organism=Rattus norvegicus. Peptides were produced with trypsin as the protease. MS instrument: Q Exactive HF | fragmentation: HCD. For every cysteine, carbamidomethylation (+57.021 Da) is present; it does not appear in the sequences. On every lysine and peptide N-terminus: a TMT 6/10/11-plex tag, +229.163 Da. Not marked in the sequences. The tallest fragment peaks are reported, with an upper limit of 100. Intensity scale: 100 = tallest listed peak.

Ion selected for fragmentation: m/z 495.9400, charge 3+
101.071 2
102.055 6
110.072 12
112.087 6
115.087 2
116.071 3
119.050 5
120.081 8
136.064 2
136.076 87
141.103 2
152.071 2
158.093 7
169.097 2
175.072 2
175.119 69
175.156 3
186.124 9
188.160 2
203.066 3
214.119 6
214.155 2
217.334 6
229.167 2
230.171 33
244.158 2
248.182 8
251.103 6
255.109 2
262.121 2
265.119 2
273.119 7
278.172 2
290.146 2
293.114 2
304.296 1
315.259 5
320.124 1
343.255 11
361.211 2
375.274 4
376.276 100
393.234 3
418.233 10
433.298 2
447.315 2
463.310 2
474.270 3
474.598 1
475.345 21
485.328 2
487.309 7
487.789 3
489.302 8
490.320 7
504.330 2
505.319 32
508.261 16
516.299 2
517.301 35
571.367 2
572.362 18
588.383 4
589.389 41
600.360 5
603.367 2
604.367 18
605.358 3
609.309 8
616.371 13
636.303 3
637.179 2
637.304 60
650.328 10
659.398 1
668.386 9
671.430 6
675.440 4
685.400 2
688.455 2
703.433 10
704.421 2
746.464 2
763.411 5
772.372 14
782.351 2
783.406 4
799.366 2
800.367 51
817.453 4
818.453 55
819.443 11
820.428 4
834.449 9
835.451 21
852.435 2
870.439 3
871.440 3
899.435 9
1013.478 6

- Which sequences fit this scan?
  MGVVSDYEK, confident

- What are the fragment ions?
  376.276 → y1
505.319 → y2
668.386 → y3
783.406 → y4
870.439 → y5
361.211 → b1
418.233 → b2
517.301 → b3
616.371 → b4
487.309 → y2-H2O
244.158 → y2-H2O^2
852.435 → y5-H2O
489.302 → a3
102.055 → imm E
136.076 → imm Y
230.171 → cleaved tag
871.440 → y5 13C
Another precursor seems to contribute: YDEYVNVK [z=3] - y2 475.345, b2 508.261, y3 589.389, b3 637.304, y4 688.455, b4 800.367, b5 899.435, b6 1013.478